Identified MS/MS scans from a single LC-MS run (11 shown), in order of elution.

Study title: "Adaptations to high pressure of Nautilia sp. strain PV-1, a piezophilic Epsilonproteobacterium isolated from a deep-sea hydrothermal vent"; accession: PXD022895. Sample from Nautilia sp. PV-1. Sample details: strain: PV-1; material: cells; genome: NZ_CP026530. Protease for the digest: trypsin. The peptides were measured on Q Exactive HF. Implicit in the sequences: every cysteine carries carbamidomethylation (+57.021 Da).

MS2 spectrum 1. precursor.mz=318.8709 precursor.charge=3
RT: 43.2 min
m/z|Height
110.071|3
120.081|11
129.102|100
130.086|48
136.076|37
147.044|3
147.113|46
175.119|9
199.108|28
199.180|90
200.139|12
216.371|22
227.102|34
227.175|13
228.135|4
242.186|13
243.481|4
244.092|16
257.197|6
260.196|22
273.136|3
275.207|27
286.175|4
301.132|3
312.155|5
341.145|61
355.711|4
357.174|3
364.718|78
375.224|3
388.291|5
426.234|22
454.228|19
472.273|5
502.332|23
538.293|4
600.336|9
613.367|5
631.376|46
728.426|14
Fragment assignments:
m/z 147.113: y1
m/z 275.207: y2
m/z 388.291: y3
m/z 502.332: y4
m/z 631.376: y5
m/z 728.426: y6
m/z 364.718: y6²⁺
m/z 243.481: y6³⁺
m/z 227.175: b2
m/z 129.102: y1-H2O
m/z 130.086: y1-NH3
m/z 257.197: y2-H2O
m/z 613.367: y5-H2O
m/z 355.711: y6-H2O²⁺
m/z 199.180: a2
m/z 199.108: PE-CO internal
m/z 200.139: NI-CO internal
m/z 227.102: PE internal
m/z 228.135: NI internal
m/z 242.186: IK internal
m/z 244.092: EN internal
m/z 341.145: PEN internal
m/z 357.174: ENI internal
m/z 454.228: LPEN internal
First choice: ILPENIKK, probability 0.99
Mods: none
Chemical formula: C44H79N11O12
Residues the ladder does not order: none

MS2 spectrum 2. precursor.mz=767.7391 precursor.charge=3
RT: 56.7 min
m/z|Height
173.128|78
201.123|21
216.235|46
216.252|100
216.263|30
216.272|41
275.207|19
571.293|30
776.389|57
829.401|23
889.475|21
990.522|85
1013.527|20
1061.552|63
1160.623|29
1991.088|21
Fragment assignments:
m/z 275.207: y2
m/z 776.389: y7
m/z 889.475: y8
m/z 990.522: y9
m/z 1061.552: y10
m/z 1160.623: y11
m/z 201.123: b2
m/z 829.401: b7
m/z 1013.527: b9
m/z 571.293: b10²⁺
m/z 173.128: a2
First choice: TVENKEQIAQVATISANNDKK, probability 0.90
Mods: none
Chemical formula: C96H165N29O36
Residues the ladder does not order: T1-V2, E3-Q7, I8-A9, S15-D19

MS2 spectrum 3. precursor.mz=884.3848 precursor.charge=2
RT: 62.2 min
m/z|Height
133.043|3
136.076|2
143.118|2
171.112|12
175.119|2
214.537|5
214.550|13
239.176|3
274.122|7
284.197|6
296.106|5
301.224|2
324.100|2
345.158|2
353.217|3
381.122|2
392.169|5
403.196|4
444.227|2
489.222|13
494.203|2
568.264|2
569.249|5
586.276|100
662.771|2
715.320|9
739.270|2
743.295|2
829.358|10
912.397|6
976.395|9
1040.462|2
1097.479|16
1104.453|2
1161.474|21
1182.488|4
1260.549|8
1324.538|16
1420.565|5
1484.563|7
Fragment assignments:
m/z 175.119: y1
m/z 392.169: y3
m/z 489.222: y4
m/z 586.276: y5
m/z 715.320: y6
m/z 829.358: y7
m/z 976.395: y8
m/z 1104.453: y9
m/z 1161.474: y10
m/z 1324.538: y11
m/z 662.771: y11²⁺
m/z 1484.563: y12
m/z 171.112: b2
m/z 284.197: b3
m/z 444.227: b4
m/z 1182.488: b10
m/z 569.249: y5-NH3
m/z 912.397: y8-CH4SO
m/z 1097.479: y10-CH4SO
m/z 1420.565: y12-CH4SO
m/z 143.118: a2
m/z 274.122: LC internal
m/z 296.106: CY-CO internal
m/z 324.100: CY internal
m/z 345.158: ALC internal
m/z 381.122: CYG internal
m/z 494.203: LCYG internal
m/z 133.043: imm C(cam)
m/z 136.076: imm Y
First choice: VALCYGQM(ox)NEPPGCR, probability 0.99
Mods: oxidation on M8
Chemical formula: C72H114N22O24S3
Residues the ladder does not order: V1-A2, G13-C14

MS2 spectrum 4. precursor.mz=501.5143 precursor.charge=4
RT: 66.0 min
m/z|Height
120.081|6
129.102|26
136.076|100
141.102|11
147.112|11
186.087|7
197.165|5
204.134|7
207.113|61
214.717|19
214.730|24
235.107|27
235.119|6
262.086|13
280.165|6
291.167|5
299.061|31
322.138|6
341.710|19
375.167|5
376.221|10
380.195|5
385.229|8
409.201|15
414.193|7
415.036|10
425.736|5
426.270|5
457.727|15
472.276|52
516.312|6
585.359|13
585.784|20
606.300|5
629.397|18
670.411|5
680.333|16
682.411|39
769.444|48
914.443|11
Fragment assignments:
m/z 147.112: y1
m/z 204.134: y2
m/z 291.167: y3
m/z 680.333: y8
m/z 409.201: y9²⁺
m/z 914.443: y10
m/z 457.727: y10²⁺
m/z 585.784: y14²⁺
m/z 670.411: b6
m/z 129.102: y1-H2O
m/z 186.087: GGA internal
m/z 322.138: TYG internal
m/z 120.081: imm F
m/z 136.076: imm Y
First choice: KIIVDTYGGAAPHGGGAFSGK, probability 0.90
Mods: none
Chemical formula: C90H139N25O27
Residues the ladder does not order: K1-T6, G8-A11, G14-F18

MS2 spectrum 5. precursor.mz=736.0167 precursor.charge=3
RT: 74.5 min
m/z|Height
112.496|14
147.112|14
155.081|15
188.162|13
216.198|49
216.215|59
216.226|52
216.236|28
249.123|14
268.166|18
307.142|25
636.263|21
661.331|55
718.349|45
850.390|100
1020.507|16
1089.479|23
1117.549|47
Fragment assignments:
m/z 147.112: y1
m/z 307.142: y2
m/z 636.263: y5
m/z 850.390: y7
m/z 1020.507: y9
m/z 1117.549: y10
m/z 661.331: b6
m/z 718.349: b7
m/z 1089.479: b10
m/z 155.081: GP internal
m/z 268.166: IGP internal
First choice: KGM(ox)NTIGPNCPGIITAEECK, probability 0.90
Mods: oxidation on M3
Chemical formula: C90H152N26O32S3
Residues the ladder does not order: K1-I6, P8-C10, G12-I13, I14-T15, A16-E18

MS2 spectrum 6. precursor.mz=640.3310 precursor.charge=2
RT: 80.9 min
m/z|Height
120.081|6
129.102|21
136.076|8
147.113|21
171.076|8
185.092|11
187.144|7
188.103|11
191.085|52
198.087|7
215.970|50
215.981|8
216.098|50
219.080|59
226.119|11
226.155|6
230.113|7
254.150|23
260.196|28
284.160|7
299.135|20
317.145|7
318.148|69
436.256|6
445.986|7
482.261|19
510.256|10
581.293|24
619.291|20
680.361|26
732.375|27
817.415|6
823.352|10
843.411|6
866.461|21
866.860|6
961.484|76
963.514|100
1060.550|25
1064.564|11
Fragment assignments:
m/z 147.113: y1
m/z 510.256: y4
m/z 581.293: y5
m/z 680.361: y6
m/z 866.461: y8
m/z 963.514: y9
m/z 482.261: y9²⁺
m/z 1064.564: y10
m/z 216.098: b2
m/z 317.145: b3
m/z 129.102: y1-H2O
m/z 198.087: b2-H2O
m/z 299.135: b3-H2O
m/z 188.103: a2
m/z 284.160: PSV internal
m/z 120.081: imm F
First choice: NTTPSVVAFTDK, probability 0.99
Mods: none
Chemical formula: C56H90N14O20
Residues the ladder does not order: N1-T2, S5-V6, F9-D11
Further peaks fit a co-eluting peptide: M(ox)AVTQIEDDLK, charge 2, m/z 639.82; its peaks: b2 219.080, y2 260.196, b3 318.148, y5 619.291, y6 732.375, y8 961.484, y9 1060.550

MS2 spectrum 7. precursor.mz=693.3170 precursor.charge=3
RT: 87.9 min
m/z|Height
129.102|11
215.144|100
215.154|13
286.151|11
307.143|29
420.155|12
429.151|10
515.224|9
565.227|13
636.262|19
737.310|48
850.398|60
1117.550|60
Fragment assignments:
m/z 307.143: y2
m/z 565.227: y4
m/z 636.262: y5
m/z 737.310: y6
m/z 850.398: y7
m/z 1117.550: y10
m/z 420.155: b4
m/z 129.102: y1-H2O
m/z 515.224: b5-H2O
m/z 429.151: GPNC internal
First choice: GM(ox)NTIGPNCPGIITAEECK, probability 0.90
Mods: oxidation on M2
Chemical formula: C84H140N24O31S3
Residues the ladder does not order: G1-T4, I5-C9, P10-I12, C18-K19

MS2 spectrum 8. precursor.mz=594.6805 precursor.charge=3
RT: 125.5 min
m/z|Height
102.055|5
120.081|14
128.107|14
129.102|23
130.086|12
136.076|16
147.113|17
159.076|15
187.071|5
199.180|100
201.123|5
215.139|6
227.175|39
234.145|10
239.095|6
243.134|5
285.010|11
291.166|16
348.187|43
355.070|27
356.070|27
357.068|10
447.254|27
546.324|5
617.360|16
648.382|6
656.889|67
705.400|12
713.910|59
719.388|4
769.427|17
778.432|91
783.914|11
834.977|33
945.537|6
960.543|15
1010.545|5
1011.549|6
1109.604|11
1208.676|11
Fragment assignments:
m/z 147.113: y1
m/z 234.145: y2
m/z 291.166: y3
m/z 348.187: y4
m/z 447.254: y5
m/z 546.324: y6
m/z 617.360: y7
m/z 960.543: y10
m/z 656.889: y13²⁺
m/z 713.910: y14²⁺
m/z 778.432: y15²⁺
m/z 834.977: y16²⁺
m/z 227.175: b2
m/z 129.102: y1-H2O
m/z 130.086: y1-NH3
m/z 705.400: y14-NH3²⁺
m/z 769.427: y15-H2O²⁺
m/z 199.180: a2
m/z 215.139: LE-CO internal
m/z 243.134: LE internal
m/z 102.055: imm E
m/z 120.081: imm F
First choice: LLENPVRPFVAVVGGSK, probability 0.99
Mods: none
Chemical formula: C82H136N22O22
Residues the ladder does not order: P5-R7, P8-V10

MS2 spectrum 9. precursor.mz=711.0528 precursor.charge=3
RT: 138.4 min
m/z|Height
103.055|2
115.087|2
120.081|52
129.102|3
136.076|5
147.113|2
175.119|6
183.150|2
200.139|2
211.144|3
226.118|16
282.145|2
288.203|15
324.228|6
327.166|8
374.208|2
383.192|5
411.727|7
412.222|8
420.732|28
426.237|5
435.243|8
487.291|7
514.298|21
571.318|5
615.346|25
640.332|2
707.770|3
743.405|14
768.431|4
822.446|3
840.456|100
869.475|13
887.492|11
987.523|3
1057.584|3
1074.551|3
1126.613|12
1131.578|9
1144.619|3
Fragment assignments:
m/z 175.119: y1
m/z 288.203: y2
m/z 514.298: y4
m/z 615.346: y5
m/z 743.405: y6
m/z 840.456: y7
m/z 420.732: y7²⁺
m/z 987.523: y8
m/z 1074.551: y9
m/z 1131.578: y10
m/z 374.208: b3
m/z 487.291: b4
m/z 887.492: b8
m/z 1057.584: b10
m/z 1144.619: b11
m/z 822.446: y7-H2O
m/z 411.727: y7-H2O²⁺
m/z 412.222: y7-NH3²⁺
m/z 768.431: b7-H2O
m/z 869.475: b8-H2O
m/z 1126.613: b11-H2O
m/z 183.150: PI-CO internal
m/z 211.144: PI internal
m/z 226.118: PQ internal
m/z 324.228: PIL internal
m/z 327.166: PQT internal
m/z 120.081: imm F
m/z 136.076: imm Y
First choice: YPILPTTTIGSFPQTPELR, probability 0.99
Mods: none
Chemical formula: C99H155N23O29
Residues the ladder does not order: Y1-I3, P5-T8, P16-E17

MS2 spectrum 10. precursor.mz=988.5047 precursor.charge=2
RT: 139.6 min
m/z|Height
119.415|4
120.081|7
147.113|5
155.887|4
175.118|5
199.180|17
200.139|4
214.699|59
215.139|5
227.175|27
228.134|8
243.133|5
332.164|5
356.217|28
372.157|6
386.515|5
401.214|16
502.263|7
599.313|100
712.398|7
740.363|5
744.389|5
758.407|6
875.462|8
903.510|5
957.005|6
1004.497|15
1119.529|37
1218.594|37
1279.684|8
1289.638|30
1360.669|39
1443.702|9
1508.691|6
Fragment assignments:
m/z 175.118: y1
m/z 401.214: y3
m/z 502.263: y4
m/z 599.313: y5
m/z 712.398: y6
m/z 875.462: y7
m/z 1004.497: y8
m/z 1119.529: y9
m/z 1218.594: y10
m/z 1289.638: y11
m/z 1360.669: y12
m/z 227.175: b2
m/z 356.217: b3
m/z 758.407: b7
m/z 1443.702: y13-CH4SO
m/z 199.180: a2
m/z 215.139: LE-CO internal
m/z 243.133: LE internal
m/z 332.164: LM(ox)A internal
First choice: ILELM(ox)AAVDEYIPTPER, probability 0.99
Mods: oxidation on M5
Chemical formula: C88H142N20O29S
Residues the ladder does not order: L4-M5, P15-E16

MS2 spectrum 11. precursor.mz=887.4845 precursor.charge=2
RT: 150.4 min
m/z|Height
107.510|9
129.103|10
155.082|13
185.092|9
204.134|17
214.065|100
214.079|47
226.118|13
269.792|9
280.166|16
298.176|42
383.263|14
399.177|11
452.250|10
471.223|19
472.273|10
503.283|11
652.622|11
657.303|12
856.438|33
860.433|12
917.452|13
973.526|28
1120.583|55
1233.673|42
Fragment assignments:
m/z 204.134: y2
m/z 503.283: y5
m/z 860.433: y8
m/z 973.526: y9
m/z 1120.583: y10
m/z 1233.673: y11
m/z 129.103: y1-H2O
m/z 155.082: b2-H2O
m/z 226.118: b3-H2O
m/z 280.166: PSI-H2O internal
m/z 298.176: PSI internal
First choice: ATAPSIIFIDEIDAIGK, probability 0.90
Mods: none
Chemical formula: C81H132N18O26
Residues the ladder does not order: A1-I6, D10-I12, D13-I15, G16-K17